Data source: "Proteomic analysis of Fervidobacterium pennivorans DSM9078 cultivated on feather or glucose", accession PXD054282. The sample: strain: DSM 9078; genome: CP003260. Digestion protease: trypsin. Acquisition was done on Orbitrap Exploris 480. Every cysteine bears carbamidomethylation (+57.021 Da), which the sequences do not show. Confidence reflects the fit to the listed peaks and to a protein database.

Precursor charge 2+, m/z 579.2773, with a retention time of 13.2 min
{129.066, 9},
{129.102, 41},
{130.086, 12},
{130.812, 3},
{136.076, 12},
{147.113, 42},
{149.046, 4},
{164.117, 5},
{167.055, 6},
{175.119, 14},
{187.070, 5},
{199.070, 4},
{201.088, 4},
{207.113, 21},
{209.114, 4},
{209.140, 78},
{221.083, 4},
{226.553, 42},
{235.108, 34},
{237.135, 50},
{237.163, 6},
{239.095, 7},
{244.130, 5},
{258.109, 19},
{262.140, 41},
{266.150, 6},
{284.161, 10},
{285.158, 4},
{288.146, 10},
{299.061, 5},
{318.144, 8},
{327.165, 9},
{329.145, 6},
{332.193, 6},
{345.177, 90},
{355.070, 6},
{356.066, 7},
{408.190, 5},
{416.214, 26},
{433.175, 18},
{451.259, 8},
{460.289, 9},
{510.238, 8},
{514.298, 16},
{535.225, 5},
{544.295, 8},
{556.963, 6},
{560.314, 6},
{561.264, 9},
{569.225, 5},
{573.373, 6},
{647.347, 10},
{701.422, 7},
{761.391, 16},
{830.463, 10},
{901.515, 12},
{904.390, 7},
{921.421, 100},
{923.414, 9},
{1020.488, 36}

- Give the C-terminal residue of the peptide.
  Arginine, symbol R.

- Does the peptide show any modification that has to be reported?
  No.

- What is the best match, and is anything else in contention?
  1. HVCNSGAGISR (prob. 99%)

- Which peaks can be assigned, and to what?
  y(1) at 175.12, a(2) at 209.14, b(2) at 237.14, y(6) at 560.31, y(7) at 647.35, y(8) at 761.39, y(9)-NH3 at 904.39, y(9) at 921.42, y(10) at 1020.49

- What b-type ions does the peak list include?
  b2.